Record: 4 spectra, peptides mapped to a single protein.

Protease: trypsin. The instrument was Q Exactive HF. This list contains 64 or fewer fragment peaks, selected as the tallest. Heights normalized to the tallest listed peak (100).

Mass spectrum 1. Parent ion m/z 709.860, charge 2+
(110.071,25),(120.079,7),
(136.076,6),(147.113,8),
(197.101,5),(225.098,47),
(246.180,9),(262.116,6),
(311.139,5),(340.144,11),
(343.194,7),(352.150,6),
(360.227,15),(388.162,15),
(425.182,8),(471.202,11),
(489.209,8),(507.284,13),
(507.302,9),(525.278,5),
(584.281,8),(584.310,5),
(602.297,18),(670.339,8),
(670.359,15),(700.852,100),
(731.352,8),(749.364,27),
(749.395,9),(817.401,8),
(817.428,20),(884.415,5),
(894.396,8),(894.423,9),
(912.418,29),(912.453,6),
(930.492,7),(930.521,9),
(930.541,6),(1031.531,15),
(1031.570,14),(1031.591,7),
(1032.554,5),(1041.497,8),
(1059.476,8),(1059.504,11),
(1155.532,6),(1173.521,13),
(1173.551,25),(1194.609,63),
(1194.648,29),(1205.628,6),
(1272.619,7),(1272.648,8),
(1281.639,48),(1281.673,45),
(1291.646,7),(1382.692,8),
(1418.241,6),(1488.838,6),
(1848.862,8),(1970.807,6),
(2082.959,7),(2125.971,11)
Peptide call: HSYTLFYFNVK
Confidence in the match: very high, 99%
Explained peaks:
mz,ion
700.852,prec-H2O²⁺
1194.609,y9
1281.639,y10
225.098,b2
912.418,b7
749.364,b6
110.071,imm(H)
1173.551,b9
817.428,y6
602.297,b5
388.162,b3
360.227,y3
670.359,y5
1031.570,y8
507.284,y4
471.202,b4-H2O
1059.504,b8
246.180,y2
894.423,b7-H2O
930.521,y7
425.182,YFN internal
584.281,b5-H2O
489.209,b4
731.352,b6-H2O
1041.497,b8-H2O
147.113,y1
1272.619,b10
120.079,imm(F)
343.194,y3-NH3
136.076,imm(Y)
352.150,SYT internal
1155.532,b9-H2O
197.101,a2
311.139,FY internal

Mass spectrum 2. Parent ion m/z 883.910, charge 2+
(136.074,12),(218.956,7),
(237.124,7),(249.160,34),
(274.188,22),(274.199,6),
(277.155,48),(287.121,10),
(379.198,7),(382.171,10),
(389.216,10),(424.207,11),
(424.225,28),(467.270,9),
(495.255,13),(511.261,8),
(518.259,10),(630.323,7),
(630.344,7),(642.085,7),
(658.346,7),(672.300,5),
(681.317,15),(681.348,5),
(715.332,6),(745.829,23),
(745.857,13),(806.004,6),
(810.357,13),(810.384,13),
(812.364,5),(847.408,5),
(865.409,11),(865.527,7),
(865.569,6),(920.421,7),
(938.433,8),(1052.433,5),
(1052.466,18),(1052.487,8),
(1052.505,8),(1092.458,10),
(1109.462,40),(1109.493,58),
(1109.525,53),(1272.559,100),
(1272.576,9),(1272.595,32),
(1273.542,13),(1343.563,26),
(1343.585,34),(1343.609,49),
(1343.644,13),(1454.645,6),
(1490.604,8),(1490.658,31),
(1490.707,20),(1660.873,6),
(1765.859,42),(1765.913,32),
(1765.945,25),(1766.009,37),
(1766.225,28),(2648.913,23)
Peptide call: YLFAYGNQEYEDVR
Confidence in the match: very high, 99%
Explained peaks:
mz,ion
1272.559,y10
1109.493,y9
277.155,b2
1343.585,y11
249.160,a2
1490.658,y12
424.225,b3
745.829,y12²⁺
274.188,y2
1052.466,y8
681.317,y5
495.255,b4
810.357,y6
136.074,imm(Y)
518.259,y4
389.216,y3
1092.458,y9-NH3
467.270,a4
938.433,y7
920.421,y7-H2O
715.332,b6
812.364,b7-NH3
672.300,y11²⁺

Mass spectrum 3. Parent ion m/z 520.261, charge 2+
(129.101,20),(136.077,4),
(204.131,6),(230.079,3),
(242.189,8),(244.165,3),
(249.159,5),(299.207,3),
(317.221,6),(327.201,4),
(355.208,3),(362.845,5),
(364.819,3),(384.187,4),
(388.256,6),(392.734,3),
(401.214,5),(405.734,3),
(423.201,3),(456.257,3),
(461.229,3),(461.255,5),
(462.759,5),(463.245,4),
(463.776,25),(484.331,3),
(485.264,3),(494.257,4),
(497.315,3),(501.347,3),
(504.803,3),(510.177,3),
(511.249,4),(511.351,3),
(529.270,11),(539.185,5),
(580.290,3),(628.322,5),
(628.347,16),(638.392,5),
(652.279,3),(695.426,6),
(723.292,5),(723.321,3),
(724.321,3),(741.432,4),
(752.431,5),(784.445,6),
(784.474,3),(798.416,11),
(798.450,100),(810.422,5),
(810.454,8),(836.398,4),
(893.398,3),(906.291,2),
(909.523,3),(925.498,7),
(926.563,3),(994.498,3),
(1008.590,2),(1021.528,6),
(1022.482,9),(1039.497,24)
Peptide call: DNDGHLALGK
Confidence in the match: very high, 99%
Explained peaks:
mz,ion
810.454,y8
695.426,y7
388.256,y4
204.131,y2
317.221,y3
462.759,y9²⁺
539.185,b5
638.392,y6
723.292,b7
836.398,b8
511.249,prec-H2O²⁺
652.279,b6
893.398,b9
230.079,b2
405.734,y8²⁺
501.347,y5

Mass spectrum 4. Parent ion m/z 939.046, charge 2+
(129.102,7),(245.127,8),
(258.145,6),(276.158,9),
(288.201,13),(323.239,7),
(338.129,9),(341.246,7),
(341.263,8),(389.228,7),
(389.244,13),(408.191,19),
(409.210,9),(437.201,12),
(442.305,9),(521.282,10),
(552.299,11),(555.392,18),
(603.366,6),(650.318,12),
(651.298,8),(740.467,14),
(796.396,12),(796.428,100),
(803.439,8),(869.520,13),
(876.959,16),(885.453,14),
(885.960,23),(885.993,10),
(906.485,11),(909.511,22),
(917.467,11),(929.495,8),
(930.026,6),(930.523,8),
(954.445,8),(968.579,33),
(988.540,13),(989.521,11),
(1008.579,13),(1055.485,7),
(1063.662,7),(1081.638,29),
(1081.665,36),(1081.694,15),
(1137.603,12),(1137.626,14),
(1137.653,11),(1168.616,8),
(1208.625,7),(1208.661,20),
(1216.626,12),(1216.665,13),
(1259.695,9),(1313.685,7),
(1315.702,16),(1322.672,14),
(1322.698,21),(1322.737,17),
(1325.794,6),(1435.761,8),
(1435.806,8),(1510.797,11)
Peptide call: KLVTLNAEVIPFYLEK
Confidence in the match: very high, 99%
Explained peaks:
mz,ion
796.428,y6
1081.665,b10
968.579,b9
909.511,y7
1322.698,y11
1208.661,y10
408.191,PFY internal
555.392,b5
1137.626,y9
740.467,b7
869.520,b8
1008.579,y8
389.244,y3
650.318,PFYLE internal
552.299,y4
521.282,IPFY internal
276.158,y2
442.305,b4
245.127,PF internal
930.523,prec-NH3²⁺
1435.761,y12
323.239,b3-H2O
129.102,y1-H2O
1063.662,b10-H2O
258.145,y2-H2O
1325.794,b12
930.026,prec-H2O²⁺

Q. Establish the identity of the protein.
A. Glutathione S-transferase S1 (GstS1, P41043).

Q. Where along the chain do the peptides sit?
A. HSYTLFYFNVK (48-58), YLFAYGNQEYEDVR (66-79), KLVTLNAEVIPFYLEK (163-178), DNDGHLALGK (185-194).

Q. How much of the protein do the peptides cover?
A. 51 of the 249 residues, or 20%.